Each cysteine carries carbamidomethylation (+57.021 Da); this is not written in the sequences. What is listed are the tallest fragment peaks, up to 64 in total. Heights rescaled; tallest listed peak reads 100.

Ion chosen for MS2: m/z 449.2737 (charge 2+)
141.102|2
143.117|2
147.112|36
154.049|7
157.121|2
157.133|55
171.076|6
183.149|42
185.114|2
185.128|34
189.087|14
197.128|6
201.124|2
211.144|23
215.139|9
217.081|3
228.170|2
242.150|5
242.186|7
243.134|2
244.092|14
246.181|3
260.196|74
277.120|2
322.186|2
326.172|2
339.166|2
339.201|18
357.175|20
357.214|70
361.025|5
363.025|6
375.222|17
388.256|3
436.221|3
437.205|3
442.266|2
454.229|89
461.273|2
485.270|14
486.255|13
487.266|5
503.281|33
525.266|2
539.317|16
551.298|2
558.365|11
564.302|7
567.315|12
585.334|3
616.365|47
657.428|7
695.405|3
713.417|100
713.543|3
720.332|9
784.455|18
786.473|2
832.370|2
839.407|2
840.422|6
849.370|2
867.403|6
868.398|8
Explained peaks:
147.112	y1
260.196	y2
375.222	y3
503.281	y4
616.365	y5
713.417	y6
357.214	y6²⁺
784.455	y7
185.128	b2
242.186	y2-H2O
485.270	y4-H2O
486.255	y4-NH3
695.405	y6-H2O
157.133	a2
183.149	int. PL-CO
211.144	int. PL
242.150	int. LQ
244.092	int. QD
339.201	int. PLQ
357.175	int. LQD
454.229	int. PLQD
567.315	int. PLQDL
Rank 1: IAPLQDLK
Estimated confidence: 99%
Monoisotopic mass: 896.5331 Da
Mass error: -0.3 ppm
Bond coverage: 7 of 7
Observed mass: 896.533 Da

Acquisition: The sample: organism: Bdellovibrio bacteriovorus; material: cells; extract: whole cell extract; method: Q Exactive, HCD, 120 min gradient. For digestion, trypsin was used. Fragmentation = HCD.